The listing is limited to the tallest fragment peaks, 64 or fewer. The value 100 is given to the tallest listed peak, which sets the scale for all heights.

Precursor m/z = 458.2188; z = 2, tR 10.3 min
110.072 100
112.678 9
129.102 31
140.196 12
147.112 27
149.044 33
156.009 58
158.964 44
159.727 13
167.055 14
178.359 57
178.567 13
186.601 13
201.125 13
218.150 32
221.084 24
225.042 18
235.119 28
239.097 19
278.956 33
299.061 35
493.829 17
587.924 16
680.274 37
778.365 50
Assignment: HPANYDAK
ID confidence: 0.99
Modifications: none
Mass error: -1.7 ppm
Share of listed intensity explained: 42%
Cleavages seen: 4 of 7
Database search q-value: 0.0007
Protein match: MoxR-related protein (VC_A0175, Q9KMZ1)
Location: 234-241
Organism: Vibrio cholerae
Precursor neutral mass: 914.423 Da
Order not shown by the fragments: A3-D6
Identified fragments:
110.072 100 imm. H
112.678 9 none
129.102 31 y1-H2O
140.196 12 none
147.112 27 y1
149.044 33 none
156.009 58 none
158.964 44 none
159.727 13 none
167.055 14 none
178.359 57 none
178.567 13 none
186.601 13 none
201.125 13 y2-NH3
218.150 32 y2
221.084 24 none
225.042 18 none
235.119 28 b2
239.097 19 none
278.956 33 none
299.061 35 none
493.829 17 none
587.924 16 none
680.274 37 b6-H2O
778.365 50 y7

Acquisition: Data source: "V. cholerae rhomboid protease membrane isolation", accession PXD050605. Sampled organism(s): Vibrio cholerae O1 biovar El Tor str. N16961. Recorded for this sample: strain: N16961; material: membrane fraction; fraction: gel band 10. The digest was prepared with trypsin. What were the spectra measured on? Orbitrap Fusion Lumos.